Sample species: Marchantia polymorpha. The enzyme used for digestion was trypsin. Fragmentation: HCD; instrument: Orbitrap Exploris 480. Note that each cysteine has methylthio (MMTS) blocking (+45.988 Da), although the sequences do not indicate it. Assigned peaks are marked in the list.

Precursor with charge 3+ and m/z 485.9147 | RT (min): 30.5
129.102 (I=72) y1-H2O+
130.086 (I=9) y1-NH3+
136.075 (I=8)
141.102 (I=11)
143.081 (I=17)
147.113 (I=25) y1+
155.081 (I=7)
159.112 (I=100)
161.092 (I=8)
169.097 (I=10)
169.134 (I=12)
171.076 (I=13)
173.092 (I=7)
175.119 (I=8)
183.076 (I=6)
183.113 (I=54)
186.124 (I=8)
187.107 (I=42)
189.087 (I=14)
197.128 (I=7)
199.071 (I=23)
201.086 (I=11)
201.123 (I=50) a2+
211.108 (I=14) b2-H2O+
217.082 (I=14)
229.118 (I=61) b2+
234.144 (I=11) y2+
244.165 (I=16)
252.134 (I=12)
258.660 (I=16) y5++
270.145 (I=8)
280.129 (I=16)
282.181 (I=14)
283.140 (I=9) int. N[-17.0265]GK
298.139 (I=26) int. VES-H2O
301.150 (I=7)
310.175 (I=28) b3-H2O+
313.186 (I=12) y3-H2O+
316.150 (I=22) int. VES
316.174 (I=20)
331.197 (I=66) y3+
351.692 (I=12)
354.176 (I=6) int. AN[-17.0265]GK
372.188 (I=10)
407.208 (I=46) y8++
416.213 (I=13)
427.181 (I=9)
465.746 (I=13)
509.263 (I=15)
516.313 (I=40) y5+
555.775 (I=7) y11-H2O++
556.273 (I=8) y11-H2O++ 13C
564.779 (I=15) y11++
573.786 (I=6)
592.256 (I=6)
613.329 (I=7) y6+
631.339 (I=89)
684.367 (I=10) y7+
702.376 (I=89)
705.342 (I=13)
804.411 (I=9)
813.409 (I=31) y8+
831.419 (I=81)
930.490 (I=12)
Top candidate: EVVESVEAN[-17.0265]GKPSK [moderate]